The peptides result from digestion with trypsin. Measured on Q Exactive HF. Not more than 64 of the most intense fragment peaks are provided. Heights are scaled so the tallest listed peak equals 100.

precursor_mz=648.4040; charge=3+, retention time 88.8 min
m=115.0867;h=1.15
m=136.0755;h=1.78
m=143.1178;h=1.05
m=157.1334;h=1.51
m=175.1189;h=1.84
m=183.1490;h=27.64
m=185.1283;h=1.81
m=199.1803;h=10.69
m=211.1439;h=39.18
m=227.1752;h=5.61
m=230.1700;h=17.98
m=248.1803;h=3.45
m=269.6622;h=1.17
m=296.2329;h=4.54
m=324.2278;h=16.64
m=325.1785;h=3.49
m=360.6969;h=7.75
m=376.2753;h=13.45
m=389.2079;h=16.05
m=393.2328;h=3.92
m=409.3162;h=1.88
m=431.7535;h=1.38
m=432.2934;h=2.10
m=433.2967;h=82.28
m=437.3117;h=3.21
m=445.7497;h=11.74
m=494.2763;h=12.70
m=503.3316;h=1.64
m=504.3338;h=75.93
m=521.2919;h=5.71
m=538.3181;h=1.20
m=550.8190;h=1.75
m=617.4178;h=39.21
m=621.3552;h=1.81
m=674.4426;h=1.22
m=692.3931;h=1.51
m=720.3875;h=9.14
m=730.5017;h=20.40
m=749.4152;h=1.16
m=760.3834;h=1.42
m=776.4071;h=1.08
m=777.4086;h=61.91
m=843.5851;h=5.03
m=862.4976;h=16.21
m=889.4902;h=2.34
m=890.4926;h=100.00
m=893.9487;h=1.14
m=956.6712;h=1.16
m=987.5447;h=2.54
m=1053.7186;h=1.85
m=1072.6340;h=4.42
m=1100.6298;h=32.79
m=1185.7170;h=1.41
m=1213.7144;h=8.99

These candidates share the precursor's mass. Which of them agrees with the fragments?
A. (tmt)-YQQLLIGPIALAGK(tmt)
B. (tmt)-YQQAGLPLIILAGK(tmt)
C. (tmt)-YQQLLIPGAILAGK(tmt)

B, i.e. (tmt)-YQQAGLPLIILAGK(tmt).

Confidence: 0.99
Peaks accounted for: 376.2753 [y1] | 433.2967 [y2] | 504.3338 [y3] | 617.4178 [y4] | 730.5017 [y5] | 843.5851 [y6] | 956.6712 [y7] | 1053.7186 [y8] | 432.2934 [y11^3] | 393.2328 [b1] | 521.2919 [b2] | 720.3875 [b4] | 777.4086 [b5] | 890.4926 [b6] | 987.5447 [b7] | 1100.6298 [b8] | 1213.7144 [b9] | 760.3834 [b5-NH3] | 621.3552 [a3] | 692.3931 [a4] | 749.4152 [a5] | 862.4976 [a6] | 1072.6340 [a8] | 1185.7170 [a9] | 157.1334 [int LA-CO] | 183.1490 [int LP-CO] | 185.1283 [int LA] | 199.1803 [int LI-CO] | 211.1439 [int LP] | 227.1752 [int LI] | 324.2278 [int LPL] | 437.3117 [int LPLI] | 136.0755 [imm. Y] | 230.1700 [whole tag]